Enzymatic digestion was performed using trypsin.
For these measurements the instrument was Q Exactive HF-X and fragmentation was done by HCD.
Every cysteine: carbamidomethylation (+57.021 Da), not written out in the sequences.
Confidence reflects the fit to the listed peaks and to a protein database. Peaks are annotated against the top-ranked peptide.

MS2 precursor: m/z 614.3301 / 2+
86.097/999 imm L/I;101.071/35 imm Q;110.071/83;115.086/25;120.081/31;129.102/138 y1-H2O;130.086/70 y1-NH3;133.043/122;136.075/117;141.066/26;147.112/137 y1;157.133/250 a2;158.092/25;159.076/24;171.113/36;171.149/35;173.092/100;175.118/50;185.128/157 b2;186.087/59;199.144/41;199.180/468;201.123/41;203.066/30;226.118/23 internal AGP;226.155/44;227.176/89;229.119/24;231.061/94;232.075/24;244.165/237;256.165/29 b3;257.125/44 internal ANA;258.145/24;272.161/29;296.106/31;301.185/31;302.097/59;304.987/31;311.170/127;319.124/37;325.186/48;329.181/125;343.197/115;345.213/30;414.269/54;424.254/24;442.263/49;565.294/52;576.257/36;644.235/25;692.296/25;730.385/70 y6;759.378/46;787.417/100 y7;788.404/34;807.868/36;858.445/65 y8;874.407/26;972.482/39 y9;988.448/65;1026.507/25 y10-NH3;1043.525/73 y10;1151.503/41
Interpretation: AIANAGPQMQVK
Probability: 0.99
Intensity explained: 43%
Bonds covered: 6 of 11
Precursor neutral mass: 1226.646 Da